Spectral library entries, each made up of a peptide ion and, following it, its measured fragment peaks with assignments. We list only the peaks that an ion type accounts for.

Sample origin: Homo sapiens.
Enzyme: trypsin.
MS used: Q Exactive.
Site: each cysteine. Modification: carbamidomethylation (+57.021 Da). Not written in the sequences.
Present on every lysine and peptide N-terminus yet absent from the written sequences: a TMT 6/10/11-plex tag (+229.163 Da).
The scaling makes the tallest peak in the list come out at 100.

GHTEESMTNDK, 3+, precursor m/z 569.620
110.071	52	imm H
203.102	6	TE-CO internal
212.628	11	b_2²⁺
230.170	100	cleaved tag
231.096	7	TE internal
254.147	30	b_3-H2O²⁺
263.152	16	b_3²⁺
287.191	15	b_1
318.668	9	b_4-H2O²⁺
327.673	16	b_4²⁺
376.275	68	y_1
392.194	10	b_5²⁺
396.255	18	a_2
424.249	42	b_2
426.705	19	b_6-H2O²⁺
435.710	10	b_6²⁺
491.301	22	y_2
507.286	6	b_3-H2O
525.296	11	b_3
588.319	7	y_3-NH3
605.345	15	y_3
654.337	11	b_4
706.393	25	y_4
783.378	9	b_5
852.399	8	b_6-H2O
Certainty: 99%